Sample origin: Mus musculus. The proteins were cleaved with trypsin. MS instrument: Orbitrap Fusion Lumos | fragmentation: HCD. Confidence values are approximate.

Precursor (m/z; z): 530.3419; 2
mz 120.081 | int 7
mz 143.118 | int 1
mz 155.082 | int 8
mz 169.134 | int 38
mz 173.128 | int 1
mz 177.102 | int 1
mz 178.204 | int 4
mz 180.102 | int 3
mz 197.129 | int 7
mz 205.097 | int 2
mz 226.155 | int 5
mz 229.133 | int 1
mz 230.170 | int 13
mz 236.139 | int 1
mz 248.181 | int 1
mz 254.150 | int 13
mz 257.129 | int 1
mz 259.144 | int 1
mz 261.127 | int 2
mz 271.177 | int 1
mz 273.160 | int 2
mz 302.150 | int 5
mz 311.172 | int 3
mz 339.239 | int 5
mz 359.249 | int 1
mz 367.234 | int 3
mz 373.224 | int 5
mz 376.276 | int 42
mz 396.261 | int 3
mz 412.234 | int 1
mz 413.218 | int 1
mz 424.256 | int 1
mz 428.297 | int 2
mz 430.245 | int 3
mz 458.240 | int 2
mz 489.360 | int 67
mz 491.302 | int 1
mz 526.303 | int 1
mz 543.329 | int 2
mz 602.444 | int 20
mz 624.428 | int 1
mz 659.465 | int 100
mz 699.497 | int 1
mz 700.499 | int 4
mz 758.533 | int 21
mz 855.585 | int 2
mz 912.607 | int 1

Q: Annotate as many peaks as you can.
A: 120.081: imm. F; 155.082: internal GP; 169.134: internal PV-CO; 177.102: a(2); 197.129: internal PV; 205.097: b(2); 230.170: cleaved tag; 254.150: internal GPV; 302.150: b(3); 311.172: internal GPVG; 359.249: y(1)-NH3; 367.234: internal PVGI; 376.276: y(1); 428.297: y(6)++; 430.245: a(5); 458.240: b(5); 489.360: y(2); 602.444: y(3); 659.465: y(4); 758.533: y(5); 855.585: y(6); 912.607: y(7)

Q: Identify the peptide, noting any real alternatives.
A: FGPVGILK(tmt) 99%